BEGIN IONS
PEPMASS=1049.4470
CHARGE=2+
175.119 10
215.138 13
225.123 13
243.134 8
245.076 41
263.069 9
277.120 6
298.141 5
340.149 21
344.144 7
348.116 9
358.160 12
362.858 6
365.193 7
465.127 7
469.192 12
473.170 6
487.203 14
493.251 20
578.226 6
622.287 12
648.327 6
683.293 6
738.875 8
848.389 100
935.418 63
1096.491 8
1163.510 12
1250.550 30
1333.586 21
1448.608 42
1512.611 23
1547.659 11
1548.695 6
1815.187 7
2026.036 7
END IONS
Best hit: ELDEVDM[Oxidation]SDLSPEEQW[Trp->Kynurenin]R - 90%
Theoretical neutral mass: 2096.8844 Da | Backbone bonds with an ion: 11 of 16 | Source protein: E3 ubiquitin ligase RNF121 (RNF121, Q9H920) | Location: 18-34 | Precursor neutral mass: 2096.879 Da
Ions assigned: 175.12 is y1+, 215.14 is a2+, 225.12 is b2-H2O+, 243.13 is b2+, 245.08 is int DE, 263.07 is int DM[Oxidation], 340.15 is b3-H2O+, 344.14 is int DEV, 358.16 is b3+, 365.19 is y2+, 465.13 is int DM[Oxidation]SD, 469.19 is b4-H2O+, 487.20 is b4+, 493.25 is y3+, 622.29 is y4+, 683.29 is b6-H2O+, 848.39 is y6+, 935.42 is y7+, 1250.55 is y10+, 1512.61 is y12+

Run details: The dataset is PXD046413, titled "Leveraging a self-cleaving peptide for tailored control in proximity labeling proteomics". The specimen is from Homo sapiens. Sample conditions: material: cells; extract: streptavidin pull-down of biotinylated proteins. Proteins were cut into peptides with trypsin. Tandem mass spectra were obtained on Q Exactive HF. Where isotope peaks gave a fragment's charge, it was converted to its singly charged m/z.